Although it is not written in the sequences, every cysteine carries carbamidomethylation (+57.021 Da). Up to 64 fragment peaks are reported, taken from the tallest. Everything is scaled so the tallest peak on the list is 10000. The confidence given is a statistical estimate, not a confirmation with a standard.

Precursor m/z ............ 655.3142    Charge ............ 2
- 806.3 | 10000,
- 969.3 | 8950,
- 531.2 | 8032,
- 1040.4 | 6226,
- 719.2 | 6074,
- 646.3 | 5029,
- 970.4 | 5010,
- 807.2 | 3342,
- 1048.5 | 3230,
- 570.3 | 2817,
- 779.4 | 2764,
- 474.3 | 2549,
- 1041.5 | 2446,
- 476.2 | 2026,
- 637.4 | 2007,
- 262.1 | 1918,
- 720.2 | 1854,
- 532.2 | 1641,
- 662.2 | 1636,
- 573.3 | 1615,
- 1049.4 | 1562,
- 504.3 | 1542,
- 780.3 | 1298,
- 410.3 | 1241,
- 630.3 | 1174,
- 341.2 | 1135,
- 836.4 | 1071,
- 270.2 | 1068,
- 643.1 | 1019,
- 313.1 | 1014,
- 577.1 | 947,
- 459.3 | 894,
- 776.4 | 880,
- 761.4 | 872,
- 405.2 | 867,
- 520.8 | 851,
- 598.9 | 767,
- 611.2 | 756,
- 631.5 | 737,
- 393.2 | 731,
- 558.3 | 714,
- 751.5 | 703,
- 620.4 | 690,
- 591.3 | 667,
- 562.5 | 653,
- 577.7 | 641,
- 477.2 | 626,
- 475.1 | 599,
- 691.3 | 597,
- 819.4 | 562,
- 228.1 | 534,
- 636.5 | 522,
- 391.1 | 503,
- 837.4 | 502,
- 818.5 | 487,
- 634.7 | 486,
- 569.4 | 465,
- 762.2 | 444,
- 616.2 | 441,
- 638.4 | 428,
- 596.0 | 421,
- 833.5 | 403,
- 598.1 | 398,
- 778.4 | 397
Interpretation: IGVAYSGMGPDSR
Conf.: very high
Modified residues: none; Mass error: +0.5 ppm; Intensity explained: 82%; Bonds covered: 10 of 12; Order taken from the database: P10-D11, S12-R13
Fragment annotation:
- 806.3 | 10000 y8,
- 969.3 | 8950 y9,
- 531.2 | 8032 y5,
- 1040.4 | 6226 y10,
- 719.2 | 6074 y7,
- 646.3 | 5029 precursor-H2O++,
- 970.4 | 5010 y9 13C,
- 807.2 | 3342 y8 13C,
- 1048.5 | 3230 b11,
- 570.3 | 2817 y11++,
- 779.4 | 2764 b8,
- 474.3 | 2549 y4,
- 1041.5 | 2446 y10 13C,
- 476.2 | 2026 a5,
- 637.4 | 2007 none,
- 262.1 | 1918 y2,
- 720.2 | 1854 y7 13C,
- 532.2 | 1641 y5 13C,
- 662.2 | 1636 y6,
- 573.3 | 1615 b6-H2O,
- 1049.4 | 1562 b11 13C,
- 504.3 | 1542 b5,
- 780.3 | 1298 b8 13C,
- 410.3 | 1241 none,
- 630.3 | 1174 b7-H2O,
- 341.2 | 1135 b4,
- 836.4 | 1071 b9,
- 270.2 | 1068 b3,
- 643.1 | 1019 none,
- 313.1 | 1014 a4,
- 577.1 | 947 none,
- 459.3 | 894 none,
- 776.4 | 880 none,
- 761.4 | 872 b8-H2O,
- 405.2 | 867 none,
- 520.8 | 851 y10++,
- 598.9 | 767 y12++,
- 611.2 | 756 none,
- 631.5 | 737 none,
- 393.2 | 731 none,
- 558.3 | 714 none,
- 751.5 | 703 none,
- 620.4 | 690 a7,
- 591.3 | 667 b6,
- 562.5 | 653 none,
- 577.7 | 641 none,
- 477.2 | 626 none,
- 475.1 | 599 none,
- 691.3 | 597 none,
- 819.4 | 562 none,
- 228.1 | 534 none,
- 636.5 | 522 none,
- 391.1 | 503 none,
- 837.4 | 502 b9 13C,
- 818.5 | 487 none,
- 634.7 | 486 none,
- 569.4 | 465 none,
- 762.2 | 444 b8-H2O 13C,
- 616.2 | 441 none,
- 638.4 | 428 none,
- 596.0 | 421 none,
- 833.5 | 403 none,
- 598.1 | 398 none,
- 778.4 | 397 none

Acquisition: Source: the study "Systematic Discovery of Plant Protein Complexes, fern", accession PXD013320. The sample under study is from Ceratopteris richardii. Recorded for this sample: run type: fraction series; material: frond extract; extract: native extract, size exclusion chromatography. The sample was digested using trypsin. What were the spectra measured on? Orbitrap Fusion. The fragment scans are low resolution (about ±0.5 m/z).